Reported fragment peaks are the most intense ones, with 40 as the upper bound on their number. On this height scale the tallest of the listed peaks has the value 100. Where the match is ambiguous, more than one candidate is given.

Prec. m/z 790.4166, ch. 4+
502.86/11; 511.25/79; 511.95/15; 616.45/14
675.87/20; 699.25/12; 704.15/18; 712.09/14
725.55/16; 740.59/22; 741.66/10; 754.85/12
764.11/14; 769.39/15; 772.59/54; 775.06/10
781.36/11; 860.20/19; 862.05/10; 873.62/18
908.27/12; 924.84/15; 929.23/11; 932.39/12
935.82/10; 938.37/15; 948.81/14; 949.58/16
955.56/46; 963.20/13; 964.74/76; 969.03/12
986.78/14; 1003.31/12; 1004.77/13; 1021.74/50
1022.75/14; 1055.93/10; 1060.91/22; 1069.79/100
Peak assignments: y9 = 1021.74, y9++ = 511.25, y11++ = 616.45, y17++ = 963.20, y23+++ = 862.05, b17++ = 908.27, b18++ = 964.74, b20++ = 1069.79, b18-H2O++ = 955.56, y9 13C = 1022.75
Call: SLTGGC(+57.02)PMGPYIVTK(+8.01)DELPLPENVNIVTK(+8.01), 90%
Modifications: carbamidomethylation on C6, a heavy SILAC label on K15 and a heavy SILAC label on K29
Formula: C127[13C]12H228N30[15N]4O44S2
Calculated monoisotopic mass: 3157.6374 Da
Precursor mass error: -0.0 ppm
Matched intensity: 47%
Precursor neutral mass: 3157.637 Da

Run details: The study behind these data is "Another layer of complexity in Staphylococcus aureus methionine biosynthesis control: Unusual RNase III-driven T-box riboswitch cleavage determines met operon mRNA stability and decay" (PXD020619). The sample was obtained from Staphylococcus aureus subsp. aureus str. Newman. The digestion used trypsin. Fragmentation was carried out by CID. Fragment m/z values are accurate only to about 0.5.